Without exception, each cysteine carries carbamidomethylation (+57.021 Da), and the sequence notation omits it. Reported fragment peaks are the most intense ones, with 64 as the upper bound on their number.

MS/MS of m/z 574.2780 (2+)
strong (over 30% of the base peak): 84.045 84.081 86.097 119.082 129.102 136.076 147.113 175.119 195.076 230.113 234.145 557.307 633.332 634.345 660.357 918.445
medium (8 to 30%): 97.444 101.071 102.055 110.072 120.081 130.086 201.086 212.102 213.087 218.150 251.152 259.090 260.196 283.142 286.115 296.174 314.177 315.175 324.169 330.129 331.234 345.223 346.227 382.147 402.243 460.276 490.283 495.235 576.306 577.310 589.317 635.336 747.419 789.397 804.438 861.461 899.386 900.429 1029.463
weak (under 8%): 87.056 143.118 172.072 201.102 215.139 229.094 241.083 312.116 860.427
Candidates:
1. TQEEAEELAK (99%)
Molecular formula: C47H78N12O21
Calculated mass: 1146.5404 Da
Matched intensity: 42%
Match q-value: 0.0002
Source protein: Glucose-fructose oxidoreductase domain-containing protein 1 (Gfod1, Q3UHD2)
Protein positions: 35-44
Taxon: Mus musculus
Precursor neutral mass: 1146.541 Da
Order not shown by the fragments: T1-Q2
Peaks accounted for: 147.113 y1; 218.150 y2; 331.234 y3; 460.276 y4; 589.317 y5; 660.357 y6; 789.397 y7; 918.445 y8; 230.113 b2; 129.102 y1-H2O; 130.086 y1-NH3; 900.429 y8-H2O; 1029.463 y9-NH3; 212.102 b2-H2O; 213.087 b2-NH3; 312.116 int EEA-H2O; 330.129 int EEA; 84.045 immonium E-H2O; 84.081 immonium K-NH3; 86.097 immonium L/I; 101.071 immonium Q; 102.055 immonium E

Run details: Biological source: Mus musculus. Sample conditions: material: whole brain lysate immunoprecipitate; treatment: control IgG IP; extract: gel plug in-gel tryptic digest. Digested with trypsin. Fragmentation by HCD; spectra measured on Q Exactive Plus.